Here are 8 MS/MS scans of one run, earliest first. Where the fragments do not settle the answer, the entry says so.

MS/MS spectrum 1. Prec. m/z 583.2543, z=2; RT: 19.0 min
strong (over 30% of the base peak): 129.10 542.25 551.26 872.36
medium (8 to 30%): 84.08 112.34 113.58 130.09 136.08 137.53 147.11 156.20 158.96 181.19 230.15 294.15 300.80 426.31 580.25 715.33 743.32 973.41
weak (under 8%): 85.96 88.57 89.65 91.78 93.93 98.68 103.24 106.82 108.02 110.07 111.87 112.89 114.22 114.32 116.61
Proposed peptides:
#1 RPM(diox)YYEM(ox)K (85%)
Calculated monoisotopic mass: 1164.4944 Da
Backbone bonds with an ion: 4 of 7
Order not fixed by the main ion series: R1-Y4
Peak identities: 84.08 imm(K-NH3), 129.10 y1-H2O, 130.09 y1-NH3, 136.08 imm(Y), 147.11 y1, 230.15 y2-CH4SO, 294.15 y2, 551.26 prec-CH4SO^2+, 580.25 b4, 715.33 a5, 743.32 b5, 872.36 b6

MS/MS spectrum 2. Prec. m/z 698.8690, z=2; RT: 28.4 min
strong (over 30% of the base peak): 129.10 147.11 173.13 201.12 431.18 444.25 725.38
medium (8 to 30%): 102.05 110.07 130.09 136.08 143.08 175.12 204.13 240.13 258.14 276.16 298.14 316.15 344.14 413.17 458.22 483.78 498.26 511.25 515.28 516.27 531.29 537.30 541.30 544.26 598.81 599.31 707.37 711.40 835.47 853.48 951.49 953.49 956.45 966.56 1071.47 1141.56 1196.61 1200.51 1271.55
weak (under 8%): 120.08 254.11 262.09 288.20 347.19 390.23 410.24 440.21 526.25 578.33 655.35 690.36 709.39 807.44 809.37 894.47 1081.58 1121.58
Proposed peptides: unassigned

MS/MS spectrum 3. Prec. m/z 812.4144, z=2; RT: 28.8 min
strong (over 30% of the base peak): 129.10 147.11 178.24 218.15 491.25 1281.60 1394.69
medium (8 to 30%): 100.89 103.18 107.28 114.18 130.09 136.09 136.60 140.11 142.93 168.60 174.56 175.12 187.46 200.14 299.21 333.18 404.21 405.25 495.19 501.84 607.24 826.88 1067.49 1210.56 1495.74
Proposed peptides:
#1 KTLAE(me)NDYALSADAK (85%)
Calculated monoisotopic mass: 1622.8152 Da
Backbone bonds with an ion: 10 of 14
Order not fixed by the main ion series: N6-L10
Peak identities: 129.10 y1-H2O, 130.09 y1-NH3, 147.11 y1, 200.14 y2-H2O, 218.15 y2, 333.18 y3, 404.21 y4, 491.25 y5, 1067.49 y10, 1210.56 y11, 1281.60 y12, 1394.69 y13, 1495.74 y14

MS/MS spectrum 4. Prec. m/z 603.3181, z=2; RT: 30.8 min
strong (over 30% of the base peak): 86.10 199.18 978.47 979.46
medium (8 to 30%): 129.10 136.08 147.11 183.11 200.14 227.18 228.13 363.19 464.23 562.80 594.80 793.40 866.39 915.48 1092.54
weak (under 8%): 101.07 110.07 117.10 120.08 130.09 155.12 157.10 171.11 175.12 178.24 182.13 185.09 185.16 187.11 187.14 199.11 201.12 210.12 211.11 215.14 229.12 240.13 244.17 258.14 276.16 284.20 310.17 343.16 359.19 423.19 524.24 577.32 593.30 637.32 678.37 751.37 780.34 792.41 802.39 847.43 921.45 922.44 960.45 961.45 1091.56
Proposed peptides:
#1 LIGEN(deam)TITSEK (95%)
Calculated monoisotopic mass: 1204.6187 Da
Backbone bonds with an ion: 10 of 10
Order not fixed by the main ion series: none
Peak identities: 86.10 imm(L/I), 129.10 y1-H2O, 130.09 y1-NH3, 147.11 y1, 171.11 int IG, 187.14 int TI-CO, 199.18 a2, 215.14 int TI, 227.18 b2, 258.14 y2-H2O, 276.16 y2, 284.20 b3, 363.19 y3, 464.23 y4, 577.32 y5, 594.80 prec-NH3^2+, 678.37 y6, 793.40 y7, 922.44 y8, 961.45 y9-H2O, 979.46 y9, 1092.54 y10

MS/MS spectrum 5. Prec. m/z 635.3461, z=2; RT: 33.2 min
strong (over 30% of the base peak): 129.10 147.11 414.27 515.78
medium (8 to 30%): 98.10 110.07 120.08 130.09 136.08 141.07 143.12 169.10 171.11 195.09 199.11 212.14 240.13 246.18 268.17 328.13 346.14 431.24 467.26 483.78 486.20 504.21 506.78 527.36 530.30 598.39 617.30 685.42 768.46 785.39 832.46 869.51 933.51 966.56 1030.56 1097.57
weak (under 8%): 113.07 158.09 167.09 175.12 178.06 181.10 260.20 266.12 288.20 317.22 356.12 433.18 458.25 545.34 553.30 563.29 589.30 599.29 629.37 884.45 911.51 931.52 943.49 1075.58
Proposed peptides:
#1 (+26)-GGVPTM(ox)SAIPAVK (85%)
Calculated monoisotopic mass: 1268.6799 Da
Backbone bonds with an ion: 11 of 12
Order not fixed by the main ion series: G1-G2
Peak identities: 113.07 a2, 129.10 y1-H2O, 130.09 y1-NH3, 141.07 b2, 143.12 int AV-CO, 147.11 y1, 169.10 int PA, 171.11 int AV, 181.10 int PT-H2O, 199.11 int PT, 212.14 a3, 240.13 b3, 246.18 y2, 268.17 int PAV, 317.22 y3, 328.13 int PTM(ox)-H2O, 346.14 int PTM(ox), 414.27 y4, 433.18 int PTM(ox)S, 458.25 y9-H2O^2+, 467.26 y9^2+, 483.78 y10-CH4SO^2+, 504.21 int PTM(ox)SA, 506.78 y10-H2O^2+, 515.78 y10^2+, 527.36 y5, 598.39 y6, 617.30 int PTM(ox)SAI, 685.42 y7, 768.46 y8-CH4SO, 832.46 y8, 869.51 y9-CH4SO, 933.51 y9, 966.56 y10-CH4SO, 1030.56 y10

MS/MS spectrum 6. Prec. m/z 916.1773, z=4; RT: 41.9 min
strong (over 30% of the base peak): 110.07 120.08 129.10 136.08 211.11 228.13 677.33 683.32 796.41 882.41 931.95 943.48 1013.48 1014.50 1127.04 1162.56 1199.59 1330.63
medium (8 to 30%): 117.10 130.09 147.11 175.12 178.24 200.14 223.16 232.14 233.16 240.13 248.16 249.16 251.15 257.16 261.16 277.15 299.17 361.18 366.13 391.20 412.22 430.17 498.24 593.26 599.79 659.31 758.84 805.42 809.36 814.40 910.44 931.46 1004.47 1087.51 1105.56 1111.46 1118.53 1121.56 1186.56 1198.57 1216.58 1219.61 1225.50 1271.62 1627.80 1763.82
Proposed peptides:
#1 VQSDYSSTDAGNLANLYVGLC(cam)YAHQEKPNW(diox)TK (40%)
Peak identities: 110.07 imm(H), 129.10 y1-H2O, 130.09 y1-NH3, 136.08 imm(Y), 147.11 y1, 200.14 a2, 211.11 b2-NH3, 228.13 b2, 248.16 y2, 299.17 int NLA, 366.13 int SDY, 391.20 int NLY, 430.17 int PNW(diox), 593.26 b5, 659.31 y5-H2O, 677.33 y5, 805.42 y6, 882.41 y14^2+, 931.95 y15^2+, 1004.47 y16-H2O^2+, 1013.48 y16^2+, 1111.46 b11, 1118.53 y18-NH3^2+, 1127.04 y18^2+, 1162.56 y19^2+, 1199.59 y9, 1225.50 b12, 1763.82 y14

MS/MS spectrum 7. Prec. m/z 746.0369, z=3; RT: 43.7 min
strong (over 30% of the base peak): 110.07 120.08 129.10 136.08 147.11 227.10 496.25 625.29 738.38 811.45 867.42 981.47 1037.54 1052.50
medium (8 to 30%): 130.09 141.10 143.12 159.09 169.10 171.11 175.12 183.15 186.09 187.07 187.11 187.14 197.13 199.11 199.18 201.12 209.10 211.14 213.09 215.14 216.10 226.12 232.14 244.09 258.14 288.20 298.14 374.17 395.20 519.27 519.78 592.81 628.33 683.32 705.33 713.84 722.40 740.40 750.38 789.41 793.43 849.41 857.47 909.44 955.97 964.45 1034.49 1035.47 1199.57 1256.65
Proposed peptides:
#1 (ac)-KFHATLAPEFANELETYGR (75%)
Peak identities: 110.07 imm(H), 120.08 imm(F), 136.08 imm(Y), 141.10 int AP-CO, 143.12 a1, 169.10 int AP, 171.11 b1, 175.12 y1, 186.09 int AN, 187.14 int TL-CO, 197.13 int TL-H2O, 199.11 int PE-CO, 209.10 int HA, 215.14 int TL, 216.10 int NE-CO, 227.10 int PE, 232.14 y2, 244.09 int NE, 298.14 int APE, 374.17 int PEF, 395.20 y3, 496.25 y4, 519.27 b9^2+, 592.81 b10^2+, 625.29 y5, 628.33 b11^2+, 722.40 b6-H2O, 738.38 y6, 740.40 b6, 793.43 b7-H2O, 811.45 b7, 849.41 y7-H2O, 867.42 y7, 964.45 y8-NH3, 981.47 y8, 1034.49 y9-H2O, 1035.47 y9-NH3, 1037.54 b9, 1052.50 y9, 1199.57 y10

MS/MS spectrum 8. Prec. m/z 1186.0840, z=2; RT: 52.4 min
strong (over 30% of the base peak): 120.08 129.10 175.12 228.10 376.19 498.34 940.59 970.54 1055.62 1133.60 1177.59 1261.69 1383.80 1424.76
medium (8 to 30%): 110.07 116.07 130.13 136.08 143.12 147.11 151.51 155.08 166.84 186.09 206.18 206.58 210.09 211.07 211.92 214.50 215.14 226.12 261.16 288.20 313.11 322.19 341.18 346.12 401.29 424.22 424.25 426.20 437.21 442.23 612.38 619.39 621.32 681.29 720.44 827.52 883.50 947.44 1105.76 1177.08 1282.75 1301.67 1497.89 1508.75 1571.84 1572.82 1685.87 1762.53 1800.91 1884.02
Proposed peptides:
#1 (ac)-ANLTEDNFYKYSYTAFILR (75%)
Peak identities: 120.08 imm(F), 136.08 imm(Y), 175.12 y1, 210.09 b2-H2O, 211.07 b2-NH3, 215.14 int LT, 228.10 b2, 261.16 int FI, 288.20 y2, 341.18 b3, 346.12 int TED, 401.29 y3, 424.22 b4-H2O, 442.23 b4, 619.39 y5, 720.44 y6, 883.50 y7, 970.54 y8, 1133.60 y9, 1177.08 prec-H2O^2+, 1177.59 prec-H2O^2+ isotope, 1261.69 y10, 1424.76 y11, 1571.84 y12, 1685.87 y13, 1800.91 y14

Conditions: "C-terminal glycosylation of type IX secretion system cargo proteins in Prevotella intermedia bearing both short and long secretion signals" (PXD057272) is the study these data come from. The sample under study is from Prevotella intermedia ATCC 25611 = DSM 20706. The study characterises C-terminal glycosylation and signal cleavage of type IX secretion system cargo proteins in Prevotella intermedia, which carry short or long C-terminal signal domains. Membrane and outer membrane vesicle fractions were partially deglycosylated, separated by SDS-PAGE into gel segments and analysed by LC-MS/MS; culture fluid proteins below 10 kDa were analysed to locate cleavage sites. Recorded for this sample: strain: ATCC 25611; medium: brain-heart infusion and tryptic soy broth with hemin, vitamin K and cysteine; time: 24 h growth. Enzyme used for proteolysis: trypsin. Note that the instrument was Orbitrap Fusion Lumos.